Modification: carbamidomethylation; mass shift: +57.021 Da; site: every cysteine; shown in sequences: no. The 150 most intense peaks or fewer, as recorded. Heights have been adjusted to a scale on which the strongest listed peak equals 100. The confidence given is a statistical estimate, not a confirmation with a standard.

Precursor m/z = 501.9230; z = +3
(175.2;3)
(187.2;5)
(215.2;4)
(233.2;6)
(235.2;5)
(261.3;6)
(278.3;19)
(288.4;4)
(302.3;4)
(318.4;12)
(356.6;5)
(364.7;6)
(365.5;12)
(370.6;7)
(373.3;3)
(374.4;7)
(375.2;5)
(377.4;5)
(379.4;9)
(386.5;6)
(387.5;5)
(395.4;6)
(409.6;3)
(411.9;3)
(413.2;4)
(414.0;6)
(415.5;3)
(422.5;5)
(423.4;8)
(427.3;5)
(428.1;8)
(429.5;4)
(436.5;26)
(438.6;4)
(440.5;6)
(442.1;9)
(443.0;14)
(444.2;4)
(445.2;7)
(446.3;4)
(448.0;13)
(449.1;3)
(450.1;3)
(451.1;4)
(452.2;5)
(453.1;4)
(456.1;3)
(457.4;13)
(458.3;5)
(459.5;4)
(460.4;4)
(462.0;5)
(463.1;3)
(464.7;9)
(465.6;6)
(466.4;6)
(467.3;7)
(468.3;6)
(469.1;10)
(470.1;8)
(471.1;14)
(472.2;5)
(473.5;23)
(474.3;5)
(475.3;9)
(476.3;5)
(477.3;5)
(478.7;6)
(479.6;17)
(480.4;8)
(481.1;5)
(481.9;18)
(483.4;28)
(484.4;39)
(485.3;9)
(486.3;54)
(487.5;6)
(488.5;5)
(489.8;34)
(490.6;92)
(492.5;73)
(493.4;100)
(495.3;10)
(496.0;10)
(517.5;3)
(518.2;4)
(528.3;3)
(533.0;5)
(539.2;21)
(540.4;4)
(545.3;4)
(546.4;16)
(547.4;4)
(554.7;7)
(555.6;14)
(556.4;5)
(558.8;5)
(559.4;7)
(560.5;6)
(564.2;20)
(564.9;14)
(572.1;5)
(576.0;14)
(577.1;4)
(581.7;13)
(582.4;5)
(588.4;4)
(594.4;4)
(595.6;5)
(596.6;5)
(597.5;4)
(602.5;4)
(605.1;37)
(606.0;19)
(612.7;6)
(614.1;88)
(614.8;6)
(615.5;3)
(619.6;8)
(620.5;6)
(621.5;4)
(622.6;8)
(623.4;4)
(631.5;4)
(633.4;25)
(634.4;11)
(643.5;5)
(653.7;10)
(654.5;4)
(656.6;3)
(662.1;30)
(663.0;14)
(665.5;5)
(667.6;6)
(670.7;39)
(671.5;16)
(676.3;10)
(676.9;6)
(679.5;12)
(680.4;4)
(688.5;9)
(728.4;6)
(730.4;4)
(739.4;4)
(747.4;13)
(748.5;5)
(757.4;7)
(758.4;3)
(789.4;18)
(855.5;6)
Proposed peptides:
- YNVKDHNSGQTLK (firm, 99%)
Mass error: -0.4 ppm; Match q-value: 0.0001; Neutral mass: 1502.747 Da
Matched peaks: y5 at 546.4; y6 at 633.4; y7 at 747.4; y8++ at 443.0; y11++ at 614.1; b2 at 278.3; b6 at 757.4; b6++ at 379.4; b7++ at 436.5; b12++ at 679.5; y12++ or b12-H2O++ at 670.7; y5 iso1 at 547.4; y6 iso1 at 634.4; y7 iso1 at 748.5; b6 iso1 at 758.4

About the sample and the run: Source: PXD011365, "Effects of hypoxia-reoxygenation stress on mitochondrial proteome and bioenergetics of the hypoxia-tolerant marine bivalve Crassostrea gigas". Biological source: Magallana gigas. The sample: material: gill mitochondria; extract: phosphoprotein-enriched mitochondrial proteins. Peptides were generated by digestion with trypsin. MS2 resolution: low (0.5 m/z tolerance).